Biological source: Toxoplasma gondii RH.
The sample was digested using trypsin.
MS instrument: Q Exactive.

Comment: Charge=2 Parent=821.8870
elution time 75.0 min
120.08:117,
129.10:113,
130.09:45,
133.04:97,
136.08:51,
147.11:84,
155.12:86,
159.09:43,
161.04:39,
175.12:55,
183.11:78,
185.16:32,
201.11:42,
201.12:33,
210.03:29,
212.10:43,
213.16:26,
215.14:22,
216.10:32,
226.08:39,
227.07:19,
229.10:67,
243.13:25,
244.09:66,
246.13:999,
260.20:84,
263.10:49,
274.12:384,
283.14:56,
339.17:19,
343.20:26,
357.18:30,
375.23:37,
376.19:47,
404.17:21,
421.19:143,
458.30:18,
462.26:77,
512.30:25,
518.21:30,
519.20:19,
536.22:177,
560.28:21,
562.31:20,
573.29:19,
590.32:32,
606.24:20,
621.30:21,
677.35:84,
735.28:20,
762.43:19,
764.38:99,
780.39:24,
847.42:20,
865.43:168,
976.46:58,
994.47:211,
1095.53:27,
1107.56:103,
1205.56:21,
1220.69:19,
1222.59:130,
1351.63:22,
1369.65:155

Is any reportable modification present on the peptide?
Yes, the following: carbamidomethylation on C1.

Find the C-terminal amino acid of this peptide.
K (lysine).

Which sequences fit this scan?
1. C[Carbamidomethyl]LFDIETSSQSDLK (prob. 99%)

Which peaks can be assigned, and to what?
147.11 (y1 +K); 260.20 (y2 +L); 375.23 (y3 +D); 462.26 (y4 +S); 590.32 (y5 +Q); 677.35 (y6 +S); 764.38 (y7 +S); 865.43 (y8 +T); 994.47 (y9 +E); 1107.56 (y10 +I); 1222.59 (y11 +D); 1369.65 (y12 +F); 274.12 (b2 +C[Carbamidomethyl]L); 421.19 (b3 +F); 536.22 (b4 +D); 129.10 (y1-18); 130.09 (y1-17); 573.29 (y5-17); 847.42 (y8-18); 976.46 (y9-18); 1205.56 (y11-17); 518.21 (b4-18); 133.04 (a1); 246.13 (a2); 215.14 (internal IE-28); 216.10 (internal SQ); 243.13 (internal IE); 263.10 (internal FD); 376.19 (internal LFD); 120.08 (imm F)

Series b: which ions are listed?
b2, b3 and b4.